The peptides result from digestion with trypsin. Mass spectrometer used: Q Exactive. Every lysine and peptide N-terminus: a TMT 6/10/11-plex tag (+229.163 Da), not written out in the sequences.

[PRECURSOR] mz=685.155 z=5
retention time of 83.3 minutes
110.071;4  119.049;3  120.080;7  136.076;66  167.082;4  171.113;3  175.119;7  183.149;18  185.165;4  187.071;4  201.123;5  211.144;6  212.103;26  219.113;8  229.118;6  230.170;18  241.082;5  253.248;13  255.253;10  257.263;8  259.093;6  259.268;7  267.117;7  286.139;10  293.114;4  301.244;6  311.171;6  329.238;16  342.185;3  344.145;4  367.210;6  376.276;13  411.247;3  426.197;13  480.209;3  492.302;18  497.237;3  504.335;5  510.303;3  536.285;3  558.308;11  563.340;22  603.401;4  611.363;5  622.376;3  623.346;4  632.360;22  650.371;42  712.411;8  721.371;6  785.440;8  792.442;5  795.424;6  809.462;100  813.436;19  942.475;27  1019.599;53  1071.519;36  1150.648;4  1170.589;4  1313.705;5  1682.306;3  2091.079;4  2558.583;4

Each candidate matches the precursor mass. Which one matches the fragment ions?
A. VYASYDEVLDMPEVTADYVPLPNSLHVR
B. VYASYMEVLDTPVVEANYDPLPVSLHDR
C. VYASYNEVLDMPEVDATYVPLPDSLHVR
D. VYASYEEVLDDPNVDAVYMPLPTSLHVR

Answer D: VYASYEEVLDDPNVDAVYMPLPTSLHVR. Tally of matched b and y ions: 8 for A, 6 for B, 8 for C and 17 for D.

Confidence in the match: fairly high, 90%
Peak identities: 110.071 imm(H), 136.076 imm(Y), 171.113 internal AV, 175.119 y1, 183.149 internal PL-CO, 187.071 internal DA, 201.123 internal SL, 211.144 internal PL, 212.103 internal PN, 229.118 internal EV, 230.170 whole tag, 241.082 internal EE-H2O, 259.093 internal EE, 286.139 internal VDA, 293.114 internal YE, 301.244 a1, 311.171 internal PNV, 329.238 b1, 342.185 internal MPL, 344.145 internal LDD, 411.247 y3, 426.197 internal DPNV, 492.302 b2, 497.237 internal PNVDA, 510.303 y9++, 536.285 internal PTSLH, 563.340 b3, 611.363 y5, 622.376 a4, 632.360 b4-H2O, 650.371 b4, 712.411 y6, 785.440 a5, 792.442 y7-NH3, 795.424 b5-H2O, 809.462 y7, 813.436 b5, 942.475 b6, 1019.599 y9, 1071.519 b7, 1150.648 y10, 1170.589 b8, 1313.705 y11